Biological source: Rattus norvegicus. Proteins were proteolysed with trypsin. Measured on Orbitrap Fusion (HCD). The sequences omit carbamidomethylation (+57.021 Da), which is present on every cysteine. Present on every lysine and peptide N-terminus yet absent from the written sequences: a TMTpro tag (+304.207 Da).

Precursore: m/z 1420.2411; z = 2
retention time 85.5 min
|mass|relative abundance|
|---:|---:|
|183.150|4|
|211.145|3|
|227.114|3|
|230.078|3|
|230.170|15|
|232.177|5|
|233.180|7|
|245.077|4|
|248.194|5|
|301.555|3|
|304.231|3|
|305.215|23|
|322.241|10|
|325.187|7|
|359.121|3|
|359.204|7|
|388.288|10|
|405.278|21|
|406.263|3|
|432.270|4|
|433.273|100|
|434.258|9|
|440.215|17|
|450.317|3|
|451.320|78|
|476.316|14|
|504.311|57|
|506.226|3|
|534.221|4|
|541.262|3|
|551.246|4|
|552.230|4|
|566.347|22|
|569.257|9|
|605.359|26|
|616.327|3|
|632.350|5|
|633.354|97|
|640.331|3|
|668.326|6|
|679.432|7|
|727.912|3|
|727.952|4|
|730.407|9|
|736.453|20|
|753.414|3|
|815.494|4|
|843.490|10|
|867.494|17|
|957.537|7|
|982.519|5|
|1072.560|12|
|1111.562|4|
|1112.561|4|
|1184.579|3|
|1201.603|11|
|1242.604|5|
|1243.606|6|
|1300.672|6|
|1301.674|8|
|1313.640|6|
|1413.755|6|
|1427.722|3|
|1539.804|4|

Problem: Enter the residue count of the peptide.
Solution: A total of 20 residues.

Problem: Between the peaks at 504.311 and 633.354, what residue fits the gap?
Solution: For a gap of 129.043, the match is glutamate (E), with residue mass 129.043.

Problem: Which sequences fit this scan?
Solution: QAEPLNDEVLLAMEDMGLDK (confidence 99%)

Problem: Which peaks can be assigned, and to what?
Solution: 451.320 = y1, 566.347 = y2, 679.432 = y3, 736.453 = y4, 867.494 = y5, 982.519 = y6, 1111.562 = y7, 1242.604 = y8, 1313.640 = y9, 1539.804 = y11, 433.273 = b1, 504.311 = b2, 633.354 = b3, 730.407 = b4, 843.490 = b5, 957.537 = b6, 1072.560 = b7, 1201.603 = b8, 1300.672 = b9, 1413.755 = b10, 616.327 = b3-NH3, 1184.579 = b8-NH3, 405.278 = a1, 476.316 = a2, 605.359 = a3, 815.494 = a5, 183.150 = int. PL-CO, 211.145 = int. PL, 230.078 = int. ND, 245.077 = int. DE, 325.187 = int. PLN, 359.121 = int. NDE, 440.215 = int. PLND, 569.257 = int. PLNDE, 668.326 = int. PLNDEV, 305.215 = whole tag, 1112.561 = y7 M+1, 1243.606 = y8 M+1, 1301.674 = b9 M+1